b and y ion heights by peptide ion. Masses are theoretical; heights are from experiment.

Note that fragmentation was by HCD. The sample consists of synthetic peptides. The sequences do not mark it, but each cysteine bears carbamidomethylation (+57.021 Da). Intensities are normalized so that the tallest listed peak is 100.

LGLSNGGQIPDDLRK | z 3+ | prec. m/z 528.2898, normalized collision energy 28
147.113	2	y1
171.113	10	b2
266.166	1	y4++
284.197	4	b3
303.214	1	y2
371.229	2	b4
372.206	35	y6++
416.298	11	y3
428.748	3	y7++
485.272	2	b5
521.288	4	y9++
531.325	7	y4
549.799	11	y10++
599.315	2	b7
606.820	19	y11++
646.352	7	y5
650.336	50	y12++
706.878	18	y13++
727.373	22	b8
735.389	54	y14++
743.405	100	y6
840.457	2	b9
856.489	8	y7
984.547	1	y8
1041.569	2	y9
1098.590	3	y10

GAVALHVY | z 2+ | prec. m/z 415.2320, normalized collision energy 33
129.066	49	b2
182.081	17	y1
228.134	38	b3
281.150	14	y2
299.171	5	b4
412.255	1	b5
418.208	100	y3
531.293	41	y4
549.314	5	b6
602.330	92	y5
648.383	1	b7
701.398	17	y6

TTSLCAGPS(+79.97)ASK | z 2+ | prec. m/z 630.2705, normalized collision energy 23
147.113	6	y1
203.103	59	b2
234.145	12	y2
290.135	12	b3
403.219	17	b4
429.165	10	y8++
485.707	5	y9++
529.223	42	y10++
563.249	33	b5
569.233	20	y5
579.747	11	y11++
626.255	69	y6
634.286	13	b6
691.308	10	b7
697.292	56	y7
857.322	68	y8
970.406	25	y9
1057.438	100	y10

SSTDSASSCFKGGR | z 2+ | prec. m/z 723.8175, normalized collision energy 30
175.071	21	b2
175.119	6	y1
232.140	9	y2
289.162	58	y3
391.146	18	b4
417.257	21	y4
449.714	6	y8++
478.178	12	b5
485.232	15	y9++
528.748	48	y10++
549.215	6	b6
564.325	15	y5
586.262	24	y11++
636.247	6	b7
636.786	61	y12++
680.302	21	y13++
811.388	52	y7
898.420	100	y8
969.457	58	y9
1056.489	48	y10
1171.516	36	y11
1272.564	15	y12

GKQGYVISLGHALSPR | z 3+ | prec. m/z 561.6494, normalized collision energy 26
175.119	1	y1
186.124	43	b2
272.172	4	y2
314.182	15	b3
340.696	13	y6++
359.204	7	y3
369.206	8	y7++
371.204	2	b4
425.748	4	y8++
469.264	13	y9++
472.288	13	y4
525.806	16	y10++
534.267	3	b5
543.325	18	y5
570.812	12	b11++
575.341	19	y11++
606.330	14	b12++
633.336	4	b6
656.872	14	y12++
662.872	5	b13++
680.384	9	y6
685.383	86	y13++
706.388	2	b14++
737.405	18	y7
746.420	3	b7
749.412	100	y14++
833.452	3	b8
850.489	5	y8
937.521	15	y9
946.536	2	b9
1003.557	5	b10
1050.605	7	y10
1149.674	2	y11

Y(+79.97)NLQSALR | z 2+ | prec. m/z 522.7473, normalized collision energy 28
175.119	17	y1
288.203	17	y2
344.211	2	y6++
358.080	84	b2
359.240	20	y3
446.272	100	y4
471.164	43	b3
574.331	79	y5
687.415	77	y6